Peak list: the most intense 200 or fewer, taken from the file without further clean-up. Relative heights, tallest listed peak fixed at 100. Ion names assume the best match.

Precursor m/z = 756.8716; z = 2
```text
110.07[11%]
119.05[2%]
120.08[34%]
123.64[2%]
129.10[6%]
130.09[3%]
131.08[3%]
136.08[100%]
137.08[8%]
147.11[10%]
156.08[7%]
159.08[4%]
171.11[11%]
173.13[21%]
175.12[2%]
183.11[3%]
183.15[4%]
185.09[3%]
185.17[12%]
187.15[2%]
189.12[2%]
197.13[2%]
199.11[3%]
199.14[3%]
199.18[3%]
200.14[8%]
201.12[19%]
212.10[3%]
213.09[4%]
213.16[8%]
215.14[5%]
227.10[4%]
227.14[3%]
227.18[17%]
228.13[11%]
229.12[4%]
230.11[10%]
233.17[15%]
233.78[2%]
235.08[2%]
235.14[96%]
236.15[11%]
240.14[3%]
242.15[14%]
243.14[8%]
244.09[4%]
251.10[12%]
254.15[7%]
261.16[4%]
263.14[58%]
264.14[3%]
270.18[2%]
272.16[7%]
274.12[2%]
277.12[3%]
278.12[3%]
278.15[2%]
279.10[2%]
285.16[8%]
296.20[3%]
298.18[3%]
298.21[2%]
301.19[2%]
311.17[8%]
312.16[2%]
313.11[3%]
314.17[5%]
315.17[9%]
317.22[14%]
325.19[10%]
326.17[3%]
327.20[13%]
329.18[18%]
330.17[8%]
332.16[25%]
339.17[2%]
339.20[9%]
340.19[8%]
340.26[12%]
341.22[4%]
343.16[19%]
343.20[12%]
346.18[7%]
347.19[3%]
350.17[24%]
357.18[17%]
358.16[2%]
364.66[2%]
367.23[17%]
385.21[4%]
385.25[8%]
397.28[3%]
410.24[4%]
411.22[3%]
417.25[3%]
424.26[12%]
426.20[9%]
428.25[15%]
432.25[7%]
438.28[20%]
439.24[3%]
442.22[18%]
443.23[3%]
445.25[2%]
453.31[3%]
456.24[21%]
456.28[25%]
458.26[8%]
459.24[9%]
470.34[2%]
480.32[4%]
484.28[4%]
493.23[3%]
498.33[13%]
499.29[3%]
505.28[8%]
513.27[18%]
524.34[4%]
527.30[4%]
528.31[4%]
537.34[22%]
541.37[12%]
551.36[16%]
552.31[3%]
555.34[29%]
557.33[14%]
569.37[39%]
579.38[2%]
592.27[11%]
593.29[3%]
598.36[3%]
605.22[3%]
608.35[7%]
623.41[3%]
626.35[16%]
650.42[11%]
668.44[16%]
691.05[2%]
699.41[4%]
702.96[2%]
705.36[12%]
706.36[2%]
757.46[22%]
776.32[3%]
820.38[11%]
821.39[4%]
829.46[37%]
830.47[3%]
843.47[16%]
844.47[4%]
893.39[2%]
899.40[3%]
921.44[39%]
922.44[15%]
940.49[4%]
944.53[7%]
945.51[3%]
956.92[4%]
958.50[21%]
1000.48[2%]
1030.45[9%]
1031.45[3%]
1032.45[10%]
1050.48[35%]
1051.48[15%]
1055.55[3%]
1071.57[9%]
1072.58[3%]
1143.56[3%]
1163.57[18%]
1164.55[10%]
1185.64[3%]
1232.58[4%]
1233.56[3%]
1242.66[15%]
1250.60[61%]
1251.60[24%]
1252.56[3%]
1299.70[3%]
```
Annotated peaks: [(147.11, "y_1"), (317.22, "y_3"), (432.25, "y_4"), (592.27, "y_5"), (705.36, "y_6"), (820.38, "y_7"), (921.44, "y_8"), (1050.48, "y_9"), (1163.57, "y_10"), (1250.60, "y_11"), (263.14, "b_2"), (350.17, "b_3"), (129.10, "y_1-H2O"), (130.09, "y_1-NH3"), (1232.58, "y_11-H2O"), (1233.56, "y_11-NH3"), (332.16, "b_3-H2O"), (445.25, "b_4-H2O"), (235.14, "a_2"), (312.16, "internal SLE-H2O"), (330.17, "internal SLE"), (493.23, "internal YSLE"), (136.08, "immonium Y"), (137.08, "immonium Y iso1"), (236.15, "a_2 iso1"), (264.14, "b_2 iso1"), (706.36, "y_6 iso1"), (821.39, "y_7 iso1"), (922.44, "y_8 iso1"), (1251.60, "y_11 iso1")]
Sequence: VYSLETDLC(+57.02)DGLK, probability 99%
Modified residues: carbamidomethylation on C9
Explained intensity: 34%
Cleavages seen: 10 of 12
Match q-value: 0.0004
Protein match: Calponin-homology (CH) domain-containing protein (NEMVEDRAFT_v1g239614, A7RNL3)
Position in protein: 386-398
Species: Nematostella vectensis

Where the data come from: Organism(s): Nematostella vectensis. Sample details: material: whole polyps (3 females pooled); strain: North Carolina population; treatment: control (20 °C, normal conditions). Enzymatic digestion was performed using trypsin. Acquisition details: instrument Q Exactive, fragmentation HCD.